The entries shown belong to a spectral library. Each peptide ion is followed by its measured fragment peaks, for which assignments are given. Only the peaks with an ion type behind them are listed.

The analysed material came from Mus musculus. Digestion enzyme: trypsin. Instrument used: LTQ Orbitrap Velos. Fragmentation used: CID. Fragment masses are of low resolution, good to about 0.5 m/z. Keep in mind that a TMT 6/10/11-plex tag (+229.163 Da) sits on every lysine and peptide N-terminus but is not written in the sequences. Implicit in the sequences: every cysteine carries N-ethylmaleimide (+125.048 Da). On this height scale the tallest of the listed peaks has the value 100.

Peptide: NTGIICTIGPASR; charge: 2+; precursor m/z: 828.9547
- 344.12 (19.7) = b1
- 487.30 (18.8) = y5
- 502.29 (27.9) = b3
- 587.43 (18.2) = a4
- 615.37 (41.2) = b4
- 701.42 (12.1) = y7
- 820.08 (100.0) = precursor-H2O(2+)
- 929.39 (34.5) = y8
- 956.42 (13.4) = b6
- 1042.50 (48.1) = y9
- 1057.53 (24.8) = b7
- 1152.69 (13.2) = b8-H2O
- 1170.58 (33.6) = b8
- 1212.61 (45.7) = y11
- 1227.68 (30.7) = b9
- 1313.62 (37.0) = y12
Estimated confidence: 99%

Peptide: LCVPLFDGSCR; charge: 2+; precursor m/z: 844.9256
- 343.28 (9.0) = b1
- 547.24 (100.0) = y4
- 548.23 (13.2) = y4 13C
- 571.29 (28.7) = b2
- 642.28 (22.0) = a3
- 670.27 (48.8) = b3
- 671.22 (8.0) = b3 13C
- 835.83 (7.8) = precursor-H2O(2+)
- 880.38 (16.6) = b5
- 1019.33 (52.7) = y8
- 1020.44 (17.2) = y8 13C
- 1027.52 (11.1) = b6
- 1118.44 (9.6) = y9
- 1142.49 (88.5) = b7
- 1143.55 (20.2) = b7 13C
- 1346.54 (23.6) = y10
- 1347.46 (8.6) = y10 13C
Estimated confidence: 99%

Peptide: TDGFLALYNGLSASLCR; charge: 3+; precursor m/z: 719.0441
- 516.31 (22.0) = y3
- 555.81 (14.8) = b8(2+)
- 603.28 (43.5) = y4
- 604.37 (22.7) = y4 13C
- 641.59 (100.0) = b10(2+)
- 661.36 (15.3) = y11(2+)
- 674.44 (33.8) = y5
- 675.29 (16.8) = y5 13C
- 697.79 (41.2) = b11(2+)
- 741.58 (28.3) = b12(2+)
- 761.32 (52.0) = y6
- 762.38 (23.8) = y6 13C
- 776.83 (14.0) = b13(2+)
- 834.36 (37.7) = b6
- 835.40 (23.0) = b6 13C
- 931.41 (24.7) = y8
- 932.41 (12.6) = y8 13C
- 947.48 (38.9) = b7
- 948.44 (18.3) = b7 13C
- 1045.47 (13.8) = y9
Estimated confidence: 99%

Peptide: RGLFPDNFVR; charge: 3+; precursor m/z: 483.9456
- 175.12 (8.9) = y1
- 352.26 (14.1) = b4(2+)
- 374.26 (20.7) = y6(2+)
- 458.36 (100.0) = b6(2+)
- 478.08 (18.4) = precursor-H2O(3+)
- 515.37 (36.6) = b7(2+)
- 535.32 (44.4) = y4
- 536.34 (5.0) = y4 13C
- 539.30 (21.9) = b3-NH3
- 540.13 (5.7) = b3-NH3 13C
- 556.42 (3.7) = b3
- 588.89 (49.5) = b8(2+)
- 638.45 (31.6) = b9(2+)
- 650.30 (7.5) = y5
- 686.43 (13.3) = b4-NH3
- 703.51 (4.5) = b4
- 747.33 (24.5) = y6
- 748.22 (3.7) = y6 13C
Estimated confidence: 99%

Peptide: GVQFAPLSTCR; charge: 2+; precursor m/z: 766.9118
- 287.18 (16.4) = b1
- 358.28 (16.7) = a2
- 386.27 (32.3) = b2
- 403.28 (5.4) = y2
- 486.38 (6.8) = a3
- 514.29 (39.8) = b3
- 574.25 (8.7) = y4-NH3 or y9(2+)
- 633.37 (13.1) = a4
- 661.42 (45.9) = b4
- 662.33 (7.1) = b4 13C
- 704.41 (12.6) = y5
- 732.35 (100.0) = b5
- 733.32 (14.1) = b5 13C
- 758.03 (32.7) = precursor-H2O(2+)
- 784.34 (13.9) = y6-NH3
- 801.39 (50.9) = y6
- 802.47 (7.6) = y6 13C
- 872.37 (35.1) = y7
- 873.31 (8.5) = y7 13C
- 942.53 (27.7) = b7
- 1019.42 (37.9) = y8
- 1020.45 (9.1) = y8 13C
- 1029.57 (27.4) = b8
- 1112.52 (8.6) = b9-H2O
- 1130.53 (13.2) = b9 or y9-NH3
- 1147.43 (54.0) = y9
- 1148.55 (10.6) = y9 13C
- 1246.48 (10.4) = y10
- 1358.64 (8.4) = b10
- 1359.63 (5.6) = b10 13C
Estimated confidence: 99%